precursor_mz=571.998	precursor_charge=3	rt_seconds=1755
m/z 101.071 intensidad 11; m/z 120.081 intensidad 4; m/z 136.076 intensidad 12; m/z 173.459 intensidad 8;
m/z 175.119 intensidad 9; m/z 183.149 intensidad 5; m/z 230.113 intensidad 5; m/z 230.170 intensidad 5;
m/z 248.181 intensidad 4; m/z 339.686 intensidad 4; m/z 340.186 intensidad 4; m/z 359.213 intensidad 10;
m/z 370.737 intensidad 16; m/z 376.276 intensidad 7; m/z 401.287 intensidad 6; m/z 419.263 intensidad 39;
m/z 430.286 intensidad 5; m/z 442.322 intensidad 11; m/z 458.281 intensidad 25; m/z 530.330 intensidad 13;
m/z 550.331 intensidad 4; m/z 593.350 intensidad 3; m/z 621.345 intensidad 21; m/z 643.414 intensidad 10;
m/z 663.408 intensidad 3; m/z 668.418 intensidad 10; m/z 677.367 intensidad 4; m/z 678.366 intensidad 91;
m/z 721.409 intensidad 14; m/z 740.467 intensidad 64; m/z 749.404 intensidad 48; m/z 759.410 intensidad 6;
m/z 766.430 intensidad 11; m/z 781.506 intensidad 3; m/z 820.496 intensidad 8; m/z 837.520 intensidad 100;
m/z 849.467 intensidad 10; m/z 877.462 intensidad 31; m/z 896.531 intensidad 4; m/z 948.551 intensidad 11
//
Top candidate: [+229.1629]-EVYGAQPPIELLR - confident
PTMs: a TMT 6/10/11-plex tag on the N-terminus; Elemental formula: C76[13C]4H129N18[15N]O22; Theoretical neutral mass: 1712.9664 Da; Intensity explained: 86%; Cleavages seen: 11 of 12; Precursor neutral mass: 1712.972 Da
Peak annotations: 175.119: y1 +R | 401.287: y3 +LL | 530.330: y4 +E | 643.414: y5 +I | 740.467: y6 +P | 370.737: y6(2+) | 837.520: y7 +P | 419.263: y7(2+) | 359.213: b1 +[+229.1629]-E | 458.281: b2 +V | 621.345: b3 +Y | 678.366: b4 +G | 749.404: b5 +A | 877.462: b6 +Q | 820.496: y7-NH3 | 948.551: y8-NH3 | 430.286: a2 | 593.350: a3 | 721.409: a5 | 849.467: a6 | 340.186: int(PIE) | 663.408: int(PPIELL) | 101.071: imm(Q) | 136.076: imm(Y) | 230.170: whole tag

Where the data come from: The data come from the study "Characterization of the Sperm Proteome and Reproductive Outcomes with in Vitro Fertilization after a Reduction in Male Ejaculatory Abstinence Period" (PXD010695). Taxon: Homo sapiens. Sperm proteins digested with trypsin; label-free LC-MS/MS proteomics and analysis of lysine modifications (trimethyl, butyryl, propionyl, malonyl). Recorded for this sample: material: sperm from semen; clinical group: normal. Proteins were cut into peptides with trypsin. Spectra from Orbitrap Fusion, fragmentation method HCD.